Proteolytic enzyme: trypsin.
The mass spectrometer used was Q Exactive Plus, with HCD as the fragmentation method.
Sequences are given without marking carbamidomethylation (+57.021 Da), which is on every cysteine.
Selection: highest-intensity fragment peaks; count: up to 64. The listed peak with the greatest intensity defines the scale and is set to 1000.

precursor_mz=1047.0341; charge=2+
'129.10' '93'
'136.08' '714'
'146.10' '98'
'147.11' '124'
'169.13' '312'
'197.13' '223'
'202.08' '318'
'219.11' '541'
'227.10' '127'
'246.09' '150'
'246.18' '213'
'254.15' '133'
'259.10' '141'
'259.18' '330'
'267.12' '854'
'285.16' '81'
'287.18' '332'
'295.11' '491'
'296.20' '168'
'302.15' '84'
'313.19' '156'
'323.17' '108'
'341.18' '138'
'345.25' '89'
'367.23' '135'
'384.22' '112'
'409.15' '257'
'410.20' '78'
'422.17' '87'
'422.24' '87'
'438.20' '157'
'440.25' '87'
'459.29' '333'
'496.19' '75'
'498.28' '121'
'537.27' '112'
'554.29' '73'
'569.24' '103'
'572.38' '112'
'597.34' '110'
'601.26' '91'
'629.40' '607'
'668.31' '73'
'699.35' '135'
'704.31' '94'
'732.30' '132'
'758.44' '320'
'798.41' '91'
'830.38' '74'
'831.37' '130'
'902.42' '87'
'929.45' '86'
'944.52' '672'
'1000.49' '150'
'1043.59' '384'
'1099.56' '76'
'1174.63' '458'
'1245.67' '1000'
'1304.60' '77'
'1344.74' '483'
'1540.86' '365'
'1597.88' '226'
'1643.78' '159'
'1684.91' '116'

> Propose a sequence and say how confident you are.
YMNSGPVVAMVWEGLNVVK
P(correct): 99%

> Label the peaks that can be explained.
129.10 [y1-H2O], 136.08 [imm Y], 147.11 [y1], 169.13 [int(PV-CO)], 197.13 [int(PV)], 202.08 [int(NS)], 246.09 [int(MN)], 246.18 [y2], 254.15 [int(GPV)], 259.10 [int(NSG)], 267.12 [a2], 285.16 [int(GLN)], 295.11 [b2], 296.20 [int(PVV)], 302.15 [int(VAM)], 313.19 [int(NVV)], 341.18 [int(SGPV)], 345.25 [y3], 367.23 [int(PVVA)], 384.22 [int(GLNV)], 409.15 [b3], 459.29 [y4], 496.19 [b4], 498.28 [int(PVVAM)], 572.38 [y5], 597.34 [int(PVVAMV)], 629.40 [y6], 732.30 [b7-NH3], 758.44 [y7], 830.38 [b8-H2O], 831.37 [b8-NH3], 944.52 [y8], 1043.59 [y9], 1174.63 [y10], 1245.67 [y11], 1344.74 [y12], 1540.86 [y14], 1597.88 [y15], 1684.91 [y16]

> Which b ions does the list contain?
b2, b3 and b4.

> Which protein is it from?
Putative nucleoside diphosphate kinase (NME2P1, O60361), residues 52 to 70; number of other genes with the same peptide: 1.

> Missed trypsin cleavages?
It has none.